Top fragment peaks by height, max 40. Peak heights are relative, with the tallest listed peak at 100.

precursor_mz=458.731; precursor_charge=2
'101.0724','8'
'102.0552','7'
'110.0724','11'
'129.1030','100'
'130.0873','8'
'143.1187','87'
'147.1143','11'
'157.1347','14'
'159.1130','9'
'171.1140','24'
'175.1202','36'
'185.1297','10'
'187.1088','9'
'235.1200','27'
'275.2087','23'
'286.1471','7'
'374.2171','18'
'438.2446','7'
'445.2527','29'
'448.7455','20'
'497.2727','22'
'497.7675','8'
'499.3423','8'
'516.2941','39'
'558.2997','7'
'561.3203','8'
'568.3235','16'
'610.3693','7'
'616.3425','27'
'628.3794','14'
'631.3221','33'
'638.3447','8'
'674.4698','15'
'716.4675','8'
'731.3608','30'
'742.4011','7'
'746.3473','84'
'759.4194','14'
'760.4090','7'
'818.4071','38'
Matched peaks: 101.0724 Imm-Q; 143.1187 a2; 171.1140 b2; 175.1202 y1; 374.2171 y3; 445.2527 y4; 516.2941 y5; 631.3221 y6; 746.3473 y7
Proposed sequence: GLDDAAAQR - 99%
PTMs: none
Chemical formula: C36H61N13O15
Monoisotopic mass: 915.4410 Da
Matched intensity: 41%
Bonds covered: 6 of 8
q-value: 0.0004
Residues the ladder does not order: G1-L2, A7-Q8

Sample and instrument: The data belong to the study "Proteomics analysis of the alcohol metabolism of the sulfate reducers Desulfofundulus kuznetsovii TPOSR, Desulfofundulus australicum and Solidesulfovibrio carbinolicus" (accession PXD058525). The sample: material: cells; genotype: wild type; treatment: electron donor: ethanol; dose: 20 mM; medium: sulfate basal medium with cobalt and vitamin B12; time: mid-exponential phase. Proteins were subjected to digestion with trypsin. Run on Orbitrap Exploris 480, fragmented with HCD.